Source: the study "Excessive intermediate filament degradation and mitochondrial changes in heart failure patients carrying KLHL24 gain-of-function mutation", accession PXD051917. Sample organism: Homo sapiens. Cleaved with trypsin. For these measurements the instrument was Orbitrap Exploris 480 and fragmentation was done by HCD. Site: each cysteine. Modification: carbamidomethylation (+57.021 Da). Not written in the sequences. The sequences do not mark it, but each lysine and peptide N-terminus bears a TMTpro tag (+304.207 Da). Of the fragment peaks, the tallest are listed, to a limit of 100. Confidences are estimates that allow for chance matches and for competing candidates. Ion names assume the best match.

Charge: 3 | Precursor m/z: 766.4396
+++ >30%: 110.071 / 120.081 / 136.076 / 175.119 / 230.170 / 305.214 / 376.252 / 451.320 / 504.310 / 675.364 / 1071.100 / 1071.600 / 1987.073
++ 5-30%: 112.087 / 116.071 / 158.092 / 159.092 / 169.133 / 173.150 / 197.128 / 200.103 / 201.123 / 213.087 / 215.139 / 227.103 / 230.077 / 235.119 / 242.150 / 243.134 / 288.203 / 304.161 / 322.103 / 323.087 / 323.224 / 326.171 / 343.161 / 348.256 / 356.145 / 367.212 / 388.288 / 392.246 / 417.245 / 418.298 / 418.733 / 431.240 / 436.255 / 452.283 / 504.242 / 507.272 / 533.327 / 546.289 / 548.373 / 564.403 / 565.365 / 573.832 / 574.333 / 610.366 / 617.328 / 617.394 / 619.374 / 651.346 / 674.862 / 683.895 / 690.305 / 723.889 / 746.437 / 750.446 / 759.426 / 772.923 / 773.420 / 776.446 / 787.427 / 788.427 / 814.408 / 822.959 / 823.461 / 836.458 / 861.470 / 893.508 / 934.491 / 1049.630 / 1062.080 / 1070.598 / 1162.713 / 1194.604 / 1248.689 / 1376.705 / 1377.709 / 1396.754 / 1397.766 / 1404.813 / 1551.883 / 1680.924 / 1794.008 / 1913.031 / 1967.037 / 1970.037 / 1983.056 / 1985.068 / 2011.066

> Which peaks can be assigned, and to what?
175.119 y1 | 304.161 y2 | 417.245 y3 | 546.289 y4 | 617.328 y5 | 1049.630 y6 | 1162.713 y7 | 1404.813 y9 | 1551.883 y10 | 776.446 y10^2 | 1680.924 y11 | 1794.008 y12 | 376.252 b1 | 504.310 b2 | 617.394 b3 | 746.437 b4 | 893.508 b5 | 1248.689 b8 | 158.092 y1-NH3 | 348.256 a1 | 504.242 internal LEFN | 112.087 Imm-R-NH3 | 120.081 Imm-F | 305.214 cleaved tag

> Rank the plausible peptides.
AQLEFNQIKAEIER (secure)

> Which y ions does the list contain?
y1, y2, y3, y4, y5, y6, y7, y9, y10, y11 and y12.

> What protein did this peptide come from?
Myosin-6 (MYH6, P13533), residues 1563 to 1576 (other genes whose proteins hold it: 1).

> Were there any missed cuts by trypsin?
1, on the C-terminal side of K9.

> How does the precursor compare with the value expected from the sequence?
Calculation gives m/z 766.4418, hence an error of -2.9 ppm.